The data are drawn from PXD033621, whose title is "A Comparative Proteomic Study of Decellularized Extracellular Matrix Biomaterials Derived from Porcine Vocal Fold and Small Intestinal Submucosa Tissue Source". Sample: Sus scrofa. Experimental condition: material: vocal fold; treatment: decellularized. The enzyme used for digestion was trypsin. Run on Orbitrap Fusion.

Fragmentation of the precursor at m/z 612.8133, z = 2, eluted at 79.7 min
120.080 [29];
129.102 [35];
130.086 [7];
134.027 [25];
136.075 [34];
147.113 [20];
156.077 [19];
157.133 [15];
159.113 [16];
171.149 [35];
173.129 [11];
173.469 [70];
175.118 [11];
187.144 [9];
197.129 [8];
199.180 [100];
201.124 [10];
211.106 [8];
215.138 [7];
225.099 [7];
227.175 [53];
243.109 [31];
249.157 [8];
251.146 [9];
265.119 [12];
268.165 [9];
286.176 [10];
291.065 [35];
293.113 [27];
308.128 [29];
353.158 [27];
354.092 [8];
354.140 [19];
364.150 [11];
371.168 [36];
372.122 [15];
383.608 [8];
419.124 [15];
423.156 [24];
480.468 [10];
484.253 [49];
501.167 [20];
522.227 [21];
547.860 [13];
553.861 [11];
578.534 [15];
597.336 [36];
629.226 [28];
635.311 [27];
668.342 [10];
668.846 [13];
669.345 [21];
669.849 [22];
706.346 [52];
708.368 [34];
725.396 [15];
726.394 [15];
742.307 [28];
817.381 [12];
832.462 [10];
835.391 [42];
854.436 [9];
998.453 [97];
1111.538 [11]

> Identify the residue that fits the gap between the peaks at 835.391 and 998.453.
The interval measures 163.062 and matches tyrosine (Y), residue mass 163.063.

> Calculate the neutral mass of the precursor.
Mass (neutral) 1223.612 Da, computed as (m/z − 1.00728) × 2.

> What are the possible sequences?
LLYEALVDC(cm)K
Probability correct: 0.99
Next best: none close

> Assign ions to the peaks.
129.102 y1-H2O
130.086 y1-NH3
136.075 imm. Y
147.113 y1
199.180 a2
227.175 b2
308.128 y2
364.150 YEA internal
423.156 y3
522.227 y4
635.311 y5
706.346 y6
817.381 y7-H2O
835.391 y7
998.453 y8
1111.538 y9

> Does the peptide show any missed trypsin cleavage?
No, none.

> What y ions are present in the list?
y1, y2, y3, y4, y5, y6, y7, y8 and y9.